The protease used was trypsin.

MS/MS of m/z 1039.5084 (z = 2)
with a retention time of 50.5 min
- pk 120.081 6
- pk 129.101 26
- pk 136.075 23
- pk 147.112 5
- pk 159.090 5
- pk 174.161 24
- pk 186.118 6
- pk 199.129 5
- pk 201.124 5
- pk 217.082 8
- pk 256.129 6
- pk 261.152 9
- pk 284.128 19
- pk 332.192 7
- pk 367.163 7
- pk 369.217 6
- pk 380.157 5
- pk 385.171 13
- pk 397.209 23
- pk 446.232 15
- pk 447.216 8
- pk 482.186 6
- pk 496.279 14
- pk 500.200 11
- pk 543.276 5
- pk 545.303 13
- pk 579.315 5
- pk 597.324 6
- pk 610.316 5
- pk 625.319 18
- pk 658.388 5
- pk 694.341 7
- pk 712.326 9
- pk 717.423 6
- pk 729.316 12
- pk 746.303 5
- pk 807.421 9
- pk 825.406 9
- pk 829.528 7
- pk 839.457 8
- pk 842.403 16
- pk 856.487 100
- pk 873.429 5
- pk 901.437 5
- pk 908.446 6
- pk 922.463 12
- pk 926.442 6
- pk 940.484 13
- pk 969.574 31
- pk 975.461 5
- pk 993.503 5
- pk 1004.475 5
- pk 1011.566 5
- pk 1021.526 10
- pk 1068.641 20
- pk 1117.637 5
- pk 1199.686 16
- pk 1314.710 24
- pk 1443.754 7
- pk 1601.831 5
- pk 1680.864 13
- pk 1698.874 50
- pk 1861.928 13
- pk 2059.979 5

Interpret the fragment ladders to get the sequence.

The precursor at m/z 1039.5084 with charge 2+ has a neutral mass of 2077.002 Da.

y series from the C-terminal end, starting value H2O + H+ (19.018):
y1 147.112: +128.094 = K
y ion 261.152: +114.040 = possibly N, or G + G
y ion 332.192: +71.040 = A
y ion 446.232: +114.040 = N
y ion 545.303: +99.071 = V
y ion 658.388: +113.085 = L/I
y ion 856.487: +198.099 = a gap that may be P + T (this step gives no order)
y ion 969.574: +113.087 = L/I
y ion 1068.641: +99.067 = V
y ion 1199.686: +131.045 = M
y ion 1314.710: +115.024 = possibly D
y ion 1443.754: +129.044 = E
y ion 1601.831: +158.077 = a gap that may be A + S, or G + T (this step gives no order)
y ion 1698.874: +97.043 = P
y ion 1861.928: +163.054 = Y
Subtracting the last y ion from MH+: 216.08 = a gap that may be C + L/I, or D + T, or E + S (this step gives no order)

These steps get as far as {216.08}YP{158.077}E{115.024}MVL{198.099}LVNA{114.040}K, leaving the gaps open. L = Leu or Ile.

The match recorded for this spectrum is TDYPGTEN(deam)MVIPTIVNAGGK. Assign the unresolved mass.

216.08: TD, 216.075 by calculation
158.077: GT, 158.069 by calculation
115.024: N(deam), 115.027 by calculation
198.099: PT, 198.100 by calculation
114.040: GG, 114.043 by calculation
Total: 2077.004 Da calculated, 2077.002 Da from the precursor.

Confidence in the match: 99%
Ions assigned:
y9: 856.487
y17: 1698.874
y10: 969.574
y1-H2O: 129.101
y13: 1314.710
imm Y: 136.075
y11: 1068.641
y12: 1199.686
y5: 446.232
y6: 545.303
internal-PGTE: 385.171
y17-H2O: 1680.864
y18: 1861.928
y18-H2O(2+): 922.463
internal-PGTEN(deam): 500.200
y3: 261.152
b2: 217.082
y9-NH3: 839.457
y14: 1443.754
y4: 332.192
internal-PGT: 256.129
y1: 147.112
y7: 658.388
b7-H2O: 746.303
y16: 1601.831